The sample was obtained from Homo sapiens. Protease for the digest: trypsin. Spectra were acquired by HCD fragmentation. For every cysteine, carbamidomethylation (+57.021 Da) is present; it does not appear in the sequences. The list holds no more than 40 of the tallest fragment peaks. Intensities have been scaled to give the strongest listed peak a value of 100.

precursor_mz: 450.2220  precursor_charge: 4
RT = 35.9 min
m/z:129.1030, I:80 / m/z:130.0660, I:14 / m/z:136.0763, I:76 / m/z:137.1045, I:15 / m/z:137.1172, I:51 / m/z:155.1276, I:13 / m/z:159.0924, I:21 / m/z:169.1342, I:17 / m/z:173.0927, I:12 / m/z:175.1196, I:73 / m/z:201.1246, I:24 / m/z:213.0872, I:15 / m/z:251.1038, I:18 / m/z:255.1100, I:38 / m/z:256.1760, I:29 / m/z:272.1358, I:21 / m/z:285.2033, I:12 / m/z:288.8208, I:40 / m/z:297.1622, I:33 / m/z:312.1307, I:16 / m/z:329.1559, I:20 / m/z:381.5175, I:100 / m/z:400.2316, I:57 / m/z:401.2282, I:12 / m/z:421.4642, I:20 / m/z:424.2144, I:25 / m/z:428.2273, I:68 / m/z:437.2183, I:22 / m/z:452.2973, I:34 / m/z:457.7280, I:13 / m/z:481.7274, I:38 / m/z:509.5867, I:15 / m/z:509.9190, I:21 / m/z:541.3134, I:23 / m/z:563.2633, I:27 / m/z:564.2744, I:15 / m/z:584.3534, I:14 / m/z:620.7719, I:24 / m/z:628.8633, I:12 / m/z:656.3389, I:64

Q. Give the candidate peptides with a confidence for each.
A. DRGVIDYDRDRFDR
Probability correct: 99%

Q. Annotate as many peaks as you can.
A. 136.0763 -> Y immonium, 175.1196 -> y1, 255.1100 -> b2-NH3, 272.1358 -> b2, 288.8208 -> y6+++, 297.1622 -> y4++, 312.1307 -> b3-NH3, 329.1559 -> b3, 381.5175 -> y8+++, 400.2316 -> a4, 421.4642 -> y13++++, 424.2144 -> y6-NH3++, 428.2273 -> b4, 437.2183 -> y3, 481.7274 -> y7-NH3++, 509.5867 -> y12+++, 509.9190 -> y12+++ 13C, 541.3134 -> b5, 563.2633 -> y8-NH3++, 620.7719 -> y9-NH3++, 656.3389 -> b6